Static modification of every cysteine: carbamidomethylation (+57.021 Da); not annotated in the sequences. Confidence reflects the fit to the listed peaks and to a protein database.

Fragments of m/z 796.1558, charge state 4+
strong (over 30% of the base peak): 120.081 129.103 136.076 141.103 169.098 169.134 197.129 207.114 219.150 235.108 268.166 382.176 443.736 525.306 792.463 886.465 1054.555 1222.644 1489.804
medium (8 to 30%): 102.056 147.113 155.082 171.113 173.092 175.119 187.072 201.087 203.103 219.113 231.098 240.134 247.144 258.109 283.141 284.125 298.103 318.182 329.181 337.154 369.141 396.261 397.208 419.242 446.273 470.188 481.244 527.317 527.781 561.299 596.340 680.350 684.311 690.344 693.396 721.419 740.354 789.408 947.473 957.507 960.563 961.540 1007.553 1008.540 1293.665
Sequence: YAFVATEGEAEPVAEKPVAPAPAPVEDGNKK (almost certain, 99%)
PTMs: none
Monoisotopic mass: 3180.5979 Da
Share of listed intensity explained: 82%
Backbone bonds with an ion: 14 of 30
Protein: Clustered mitochondria protein homolog (clu1, Q7RY84)
Position in protein: 902-932
Measured neutral mass: 3180.594 Da
Assigned peaks:
- 102.056: immonium E
- 120.081: immonium F
- 129.103: y(1)-H2O
- 136.076: immonium Y
- 141.103: AP-CO internal
- 147.113: y(1)
- 155.082: AT-H2O internal
- 169.098: AP internal
- 169.134: PV-CO internal
- 171.113: VA internal
- 173.092: AT internal
- 187.072: EG internal
- 197.129: PV internal
- 201.087: EA internal
- 203.103: TE-CO internal
- 207.114: a(2)
- 219.113: AF internal
- 219.150: FV-CO internal
- 231.098: TE internal
- 235.108: b(2)
- 240.134: APA internal
- 247.144: FV internal
- 258.109: GEA internal
- 268.166: PVA internal
- 318.182: AFV internal
- 329.181: AEK internal
- 382.176: b(3)
- 396.261: KPVA internal
- 397.208: AEPV internal
- 443.736: y(8)²⁺
- 446.273: y(4)
- 481.244: b(4)
- 525.306: PVAEK internal
- 527.781: y(10)²⁺
- 561.299: y(5)
- 690.344: y(6)
- 789.408: y(7)
- 886.465: y(8)
- 957.507: y(9)
- 1007.553: y(20)²⁺
- 1054.555: y(10)
- 1222.644: y(12)
- 1489.804: y(15)

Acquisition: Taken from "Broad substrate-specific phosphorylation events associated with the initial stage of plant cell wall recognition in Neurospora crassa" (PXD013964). Species: Neurospora crassa. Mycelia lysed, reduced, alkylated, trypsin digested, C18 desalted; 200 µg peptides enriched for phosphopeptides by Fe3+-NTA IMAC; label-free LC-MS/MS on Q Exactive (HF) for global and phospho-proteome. Proteolytic enzyme: trypsin.